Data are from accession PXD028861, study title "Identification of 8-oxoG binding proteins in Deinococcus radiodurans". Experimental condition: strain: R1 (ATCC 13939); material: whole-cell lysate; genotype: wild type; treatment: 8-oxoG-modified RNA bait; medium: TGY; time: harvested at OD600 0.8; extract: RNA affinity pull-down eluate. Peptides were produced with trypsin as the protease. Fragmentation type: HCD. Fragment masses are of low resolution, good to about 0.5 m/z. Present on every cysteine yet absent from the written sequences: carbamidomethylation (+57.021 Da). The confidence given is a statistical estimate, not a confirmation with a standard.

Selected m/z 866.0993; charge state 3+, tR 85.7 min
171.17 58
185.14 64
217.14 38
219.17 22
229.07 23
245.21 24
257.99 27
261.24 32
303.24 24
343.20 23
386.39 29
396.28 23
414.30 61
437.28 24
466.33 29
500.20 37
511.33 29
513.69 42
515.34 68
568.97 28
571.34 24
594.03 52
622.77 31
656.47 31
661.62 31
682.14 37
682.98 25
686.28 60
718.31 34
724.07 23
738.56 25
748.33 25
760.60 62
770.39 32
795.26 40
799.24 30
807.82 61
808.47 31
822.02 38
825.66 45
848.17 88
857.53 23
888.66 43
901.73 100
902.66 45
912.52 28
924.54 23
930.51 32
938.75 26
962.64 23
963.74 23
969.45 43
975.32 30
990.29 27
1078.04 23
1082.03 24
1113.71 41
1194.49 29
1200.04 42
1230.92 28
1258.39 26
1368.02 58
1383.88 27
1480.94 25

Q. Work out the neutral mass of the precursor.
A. 2595.276 Da, where the mass equals 3 times (m/z − 1.00728).

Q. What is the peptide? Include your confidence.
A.
1. VVGDAAFIAGGSAIHDDVPEGAMAVAR | 99%

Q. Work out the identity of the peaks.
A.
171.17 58 unknown
185.14 64 unknown
217.14 38 unknown
219.17 22 unknown
229.07 23 unknown
245.21 24 unknown
257.99 27 unknown
261.24 32 unknown
303.24 24 unknown
343.20 23 unknown
386.39 29 unknown
396.28 23 unknown
414.30 61 unknown
437.28 24 unknown
466.33 29 unknown
500.20 37 unknown
511.33 29 unknown
513.69 42 b6
515.34 68 unknown
568.97 28 unknown
571.34 24 unknown
594.03 52 unknown
622.77 31 unknown
656.47 31 unknown
661.62 31 unknown
682.14 37 unknown
682.98 25 unknown
686.28 60 unknown
718.31 34 unknown
724.07 23 unknown
738.56 25 unknown
748.33 25 unknown
760.60 62 unknown
770.39 32 unknown
795.26 40 unknown
799.24 30 b17++
807.82 61 unknown
808.47 31 unknown
822.02 38 unknown
825.66 45 unknown
848.17 88 unknown
857.53 23 unknown
888.66 43 unknown
901.73 100 y9 or b10
902.66 45 unknown
912.52 28 y19++
924.54 23 unknown
930.51 32 unknown
938.75 26 unknown
962.64 23 unknown
963.74 23 unknown
969.45 43 y20++
975.32 30 unknown
990.29 27 b21++
1078.04 23 unknown
1082.03 24 unknown
1113.71 41 y23++
1194.49 29 unknown
1200.04 42 y25++
1230.92 28 y12
1258.39 26 unknown
1368.02 58 y13
1383.88 27 unknown
1480.94 25 y14

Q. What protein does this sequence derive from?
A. Bifunctional protein GlmU (glmU, Q9RW61), residues 419 to 445.

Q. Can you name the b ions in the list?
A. b6, b17 and b21.

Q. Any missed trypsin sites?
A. No site was missed.

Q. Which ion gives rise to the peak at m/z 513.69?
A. m/z 513.69 is labelled b6, which refers to the first 6 residues (VVGDAA), charge 1+.